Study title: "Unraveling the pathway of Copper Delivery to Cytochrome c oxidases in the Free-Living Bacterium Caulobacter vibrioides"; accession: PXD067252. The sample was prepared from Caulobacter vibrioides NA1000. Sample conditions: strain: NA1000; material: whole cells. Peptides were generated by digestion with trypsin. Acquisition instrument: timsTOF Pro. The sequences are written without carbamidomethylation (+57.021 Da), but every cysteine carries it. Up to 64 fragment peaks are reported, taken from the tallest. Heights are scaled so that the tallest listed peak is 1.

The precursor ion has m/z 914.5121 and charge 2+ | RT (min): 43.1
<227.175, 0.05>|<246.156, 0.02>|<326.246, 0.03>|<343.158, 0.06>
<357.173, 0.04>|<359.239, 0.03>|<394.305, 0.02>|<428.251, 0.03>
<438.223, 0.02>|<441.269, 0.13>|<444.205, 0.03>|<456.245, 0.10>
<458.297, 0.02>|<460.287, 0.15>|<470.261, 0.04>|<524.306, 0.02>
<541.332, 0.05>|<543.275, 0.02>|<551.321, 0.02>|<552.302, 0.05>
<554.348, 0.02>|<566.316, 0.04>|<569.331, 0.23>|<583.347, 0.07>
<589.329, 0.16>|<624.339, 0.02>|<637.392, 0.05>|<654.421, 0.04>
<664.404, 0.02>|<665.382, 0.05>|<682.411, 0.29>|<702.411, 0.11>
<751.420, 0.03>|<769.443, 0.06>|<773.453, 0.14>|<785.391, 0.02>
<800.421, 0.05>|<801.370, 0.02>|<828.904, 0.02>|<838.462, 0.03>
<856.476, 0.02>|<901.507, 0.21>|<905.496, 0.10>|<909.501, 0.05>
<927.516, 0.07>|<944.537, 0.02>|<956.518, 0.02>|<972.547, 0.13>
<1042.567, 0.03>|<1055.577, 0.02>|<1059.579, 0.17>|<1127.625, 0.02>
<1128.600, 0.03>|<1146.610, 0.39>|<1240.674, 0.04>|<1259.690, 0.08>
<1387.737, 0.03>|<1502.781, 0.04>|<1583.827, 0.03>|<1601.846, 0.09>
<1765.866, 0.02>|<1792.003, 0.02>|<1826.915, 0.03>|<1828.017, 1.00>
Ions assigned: 246.16 [y2 +AR] | 359.24 [y3 +L] | 460.29 [y4 +T] | 589.33 [y5 +E] | 702.41 [y6 +L] | 773.45 [y7 +A] | 901.51 [y8 +Q] | 972.55 [y9 +A] | 1059.58 [y10 +S] | 1146.61 [y11 +S] | 1259.69 [y12 +I] | 1387.74 [y13 +Q] | 1502.78 [y14 +D] | 1601.85 [y15 +V] | 227.18 [b2 +LL] | 326.25 [b3 +V] | 441.27 [b4 +D] | 569.33 [b5 +Q] | 682.41 [b6 +I] | 769.44 [b7 +S] | 856.48 [b8 +S] | 927.52 [b9 +A] | 1055.58 [b10 +Q] | 1128.60 [y11-H2O] | 1583.83 [y15-H2O] | 551.32 [b5-H2O] | 552.30 [b5-NH3] | 664.40 [b6-H2O] | 665.38 [b6-NH3] | 838.46 [b8-H2O] | 909.50 [b9-H2O] | 541.33 [a5] | 654.42 [a6] | 905.50 [prec-H2O 2+] | 1828.02 [prec] | 343.16 [int(VDQ)] | 456.25 [int(LVDQ)]
Top candidate: LLVDQISSAQALETLAR (confident)
Chemical formula: C79H138N22O27
Precursor error: -0.3 ppm
Matched intensity: 85%
Cleavages seen: 14 of 16
Source protein: Dihydroorotase (CCNA_02526, A0A0H3CAV9)